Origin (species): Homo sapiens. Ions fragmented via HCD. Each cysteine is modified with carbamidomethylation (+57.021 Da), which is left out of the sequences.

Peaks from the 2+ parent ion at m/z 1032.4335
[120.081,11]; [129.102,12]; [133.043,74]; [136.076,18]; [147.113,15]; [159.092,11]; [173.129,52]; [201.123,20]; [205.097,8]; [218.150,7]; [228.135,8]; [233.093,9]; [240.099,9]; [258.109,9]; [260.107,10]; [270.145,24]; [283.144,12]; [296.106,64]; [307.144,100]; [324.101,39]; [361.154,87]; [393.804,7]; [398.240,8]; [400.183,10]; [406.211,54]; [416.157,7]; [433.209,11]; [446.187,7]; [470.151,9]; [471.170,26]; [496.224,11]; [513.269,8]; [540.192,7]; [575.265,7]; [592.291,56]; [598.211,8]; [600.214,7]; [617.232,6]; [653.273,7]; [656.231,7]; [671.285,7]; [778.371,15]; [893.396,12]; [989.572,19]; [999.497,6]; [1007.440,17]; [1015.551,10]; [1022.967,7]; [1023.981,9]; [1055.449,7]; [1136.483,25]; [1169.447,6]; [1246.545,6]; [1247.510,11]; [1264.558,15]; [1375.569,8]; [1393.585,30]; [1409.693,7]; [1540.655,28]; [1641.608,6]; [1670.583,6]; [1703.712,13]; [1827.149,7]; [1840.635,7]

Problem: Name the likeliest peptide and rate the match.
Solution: {"SICYFEQENDWWVCK": 0.99}

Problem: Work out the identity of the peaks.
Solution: 147.113: y1; 307.144: y2; 406.211: y3; 592.291: y4; 778.371: y5; 893.396: y6; 1007.440: y7; 1136.483: y8; 1393.585: y10; 1540.655: y11; 1703.712: y12; 201.123: b2; 361.154: b3; 671.285: b5; 129.102: y1-H2O; 575.265: y4-NH3; 1247.510: y9-NH3; 1375.569: y10-H2O; 653.273: b5-H2O; 173.129: a2; 240.099: EQ-H2O internal; 258.109: EQ internal; 260.107: VC internal; 296.106: CY-CO internal; 324.101: CY internal; 416.157: NDW internal; 446.187: WVC internal; 471.170: CYF internal; 600.214: CYFE internal; 120.081: imm. F; 133.043: imm. C(cam); 136.076: imm. Y; 159.092: imm. W

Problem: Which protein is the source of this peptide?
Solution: Actin-related protein 2/3 complex subunit 1B (ARPC1B, O15143), residues 121 to 135.

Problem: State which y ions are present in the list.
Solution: y1, y2, y3, y4, y5, y6, y7, y8, y10, y11 and y12.

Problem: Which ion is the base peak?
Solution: The signal at m/z 307.144 corresponds to y2, namely the last 2 residues (CK), charge 1+.

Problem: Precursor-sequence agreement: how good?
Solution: That is an error of -1.4 ppm, since the calculated m/z is 1032.4349.